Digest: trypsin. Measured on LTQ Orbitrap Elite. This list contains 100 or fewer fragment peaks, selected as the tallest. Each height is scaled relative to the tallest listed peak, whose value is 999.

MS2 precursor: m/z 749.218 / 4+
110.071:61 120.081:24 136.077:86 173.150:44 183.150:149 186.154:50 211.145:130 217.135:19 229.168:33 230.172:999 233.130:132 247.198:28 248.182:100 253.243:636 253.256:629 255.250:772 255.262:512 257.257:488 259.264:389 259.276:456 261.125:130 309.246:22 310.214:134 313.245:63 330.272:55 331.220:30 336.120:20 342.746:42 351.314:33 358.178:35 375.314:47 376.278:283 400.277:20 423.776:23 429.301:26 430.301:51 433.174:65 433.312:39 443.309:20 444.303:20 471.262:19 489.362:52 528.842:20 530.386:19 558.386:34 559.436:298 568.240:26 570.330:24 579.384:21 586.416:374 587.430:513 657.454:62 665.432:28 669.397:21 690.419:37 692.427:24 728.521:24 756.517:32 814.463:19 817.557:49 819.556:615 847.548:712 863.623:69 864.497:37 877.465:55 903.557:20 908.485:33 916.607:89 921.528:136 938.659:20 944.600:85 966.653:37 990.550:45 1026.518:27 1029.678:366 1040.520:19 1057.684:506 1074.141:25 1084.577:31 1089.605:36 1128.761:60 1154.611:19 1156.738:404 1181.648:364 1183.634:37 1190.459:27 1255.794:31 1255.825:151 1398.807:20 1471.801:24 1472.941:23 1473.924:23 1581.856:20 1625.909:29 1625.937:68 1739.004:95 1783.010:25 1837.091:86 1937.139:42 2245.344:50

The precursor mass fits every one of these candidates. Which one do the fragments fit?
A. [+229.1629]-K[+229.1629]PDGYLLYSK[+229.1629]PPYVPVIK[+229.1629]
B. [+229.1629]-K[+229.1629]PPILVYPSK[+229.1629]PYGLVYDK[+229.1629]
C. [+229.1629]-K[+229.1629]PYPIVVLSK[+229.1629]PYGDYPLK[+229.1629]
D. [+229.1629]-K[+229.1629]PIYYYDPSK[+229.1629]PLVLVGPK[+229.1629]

C fits best.

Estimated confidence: confident
Fragment assignments:
  136.077 Imm-Y
  230.172 cleaved tag
  310.214 internal-PIV
  336.120 internal-YGD
  342.746 b2++
  358.178 internal-PYP
  376.278 y1
  433.174 internal-PYGD
  471.262 internal-PYPI
  489.362 y2
  558.386 internal-LSK[+229.1629]
  559.436 a1
  570.330 internal-PYPIV
  586.416 y3
  587.430 b1
  657.454 internal-VLSK[+229.1629]
  669.397 internal-PYPIVV
  819.556 a3
  847.548 b3
  864.497 y5
  916.607 a4
  921.528 y6
  944.600 b4
  1057.684 b5
  1074.141 y15++
  1084.577 y7
  1128.761 a6
  1156.738 b6
  1181.648 y8
  1255.825 b7
  1625.937 y10
  1739.004 y11
  1937.139 y13
  2245.344 b14